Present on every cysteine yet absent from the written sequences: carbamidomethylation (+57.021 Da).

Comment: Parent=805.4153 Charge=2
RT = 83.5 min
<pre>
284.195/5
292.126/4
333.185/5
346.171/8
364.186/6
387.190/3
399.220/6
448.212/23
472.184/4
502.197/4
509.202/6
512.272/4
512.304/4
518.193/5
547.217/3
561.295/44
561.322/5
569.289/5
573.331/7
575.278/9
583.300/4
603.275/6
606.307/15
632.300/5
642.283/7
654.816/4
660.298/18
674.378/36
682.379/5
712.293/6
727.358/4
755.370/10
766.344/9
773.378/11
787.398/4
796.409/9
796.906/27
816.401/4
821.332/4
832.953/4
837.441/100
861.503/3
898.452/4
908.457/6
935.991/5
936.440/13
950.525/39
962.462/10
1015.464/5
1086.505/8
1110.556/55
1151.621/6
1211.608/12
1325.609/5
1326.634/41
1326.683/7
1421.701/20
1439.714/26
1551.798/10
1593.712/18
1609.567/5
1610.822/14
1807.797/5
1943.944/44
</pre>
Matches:
1. GILDTCIYILDASR (almost certain)
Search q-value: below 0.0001
Fragment ions: b3 (284.20) | y3 (333.19) | b4 (399.22) | y4 (448.21) | y5 (561.30) | y10 2+ (606.31) | a6 (632.30) | b6-H2O (642.28) | y11-H2O 2+ (654.82) | b6 (660.30) | y6 (674.38) | b7-H2O (755.37) | b7 (773.38) | p-H2O 2+ (796.41) | p-NH3 2+ (796.91) | y7 (837.44) | b8 (936.44) | y8 (950.53) | y9 (1110.56) | y10 (1211.61) | y11 (1326.63) | y12-H2O (1421.70) | y12 (1439.71)

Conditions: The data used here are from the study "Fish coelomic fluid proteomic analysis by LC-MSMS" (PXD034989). Proteins were digested with trypsin. Measurements were performed with timsTOF Pro as the instrument.